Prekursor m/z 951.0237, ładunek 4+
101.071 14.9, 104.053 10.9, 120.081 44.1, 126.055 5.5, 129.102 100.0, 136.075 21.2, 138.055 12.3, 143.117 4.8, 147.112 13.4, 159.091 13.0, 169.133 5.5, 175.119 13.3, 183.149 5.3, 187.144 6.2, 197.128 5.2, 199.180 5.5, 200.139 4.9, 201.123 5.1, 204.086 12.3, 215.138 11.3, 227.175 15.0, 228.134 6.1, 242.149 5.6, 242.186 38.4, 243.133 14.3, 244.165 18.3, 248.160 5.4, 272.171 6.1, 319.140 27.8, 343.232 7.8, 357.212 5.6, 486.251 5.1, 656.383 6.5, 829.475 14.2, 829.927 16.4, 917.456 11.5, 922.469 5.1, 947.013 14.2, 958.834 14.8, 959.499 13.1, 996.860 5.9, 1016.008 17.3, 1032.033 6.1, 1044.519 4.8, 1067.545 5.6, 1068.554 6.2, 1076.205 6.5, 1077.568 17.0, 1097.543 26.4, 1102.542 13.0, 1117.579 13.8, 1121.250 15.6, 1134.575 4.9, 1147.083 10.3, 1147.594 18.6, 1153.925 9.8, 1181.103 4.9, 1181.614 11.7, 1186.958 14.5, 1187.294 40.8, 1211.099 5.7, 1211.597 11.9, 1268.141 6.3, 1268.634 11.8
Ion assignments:
  147.112 y(1) +K
  248.160 y(2) +T
  917.456 y(16)++
  1032.033 y(18)++ +TK
  1067.545 y(19)++ +A
  1181.103 y(21)++ +QV
  958.834 y(26)+++
  1186.958 y(32)+++
  242.186 b(2) +LK
  343.232 b(3) +T
  656.383 b(18)+++
  129.102 y(1)-H2O
  101.071 Q immonium
  1181.614 y(21)++ isotope
  1187.294 y(32)+++ isotope
Assignment: LKTVEELLETGLIQVATKEEELNAIRTENSSLTK selected as M+1
Reliability: fairly confident
PTMs: none | Chemical formula: C164H283N43O59 | Monoisotopic mass: 3799.0466 Da | Share of listed intensity explained: 35% | Bonds covered: 9 of 33 | From protein: Kinectin (KTN1, Q86UP2) | Organism: Homo sapiens | Measured neutral mass: 3800.066 Da (M+1 peak)

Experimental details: Sample: Homo sapiens. Peptides were produced with trypsin as the protease. Peptides were fragmented with HCD.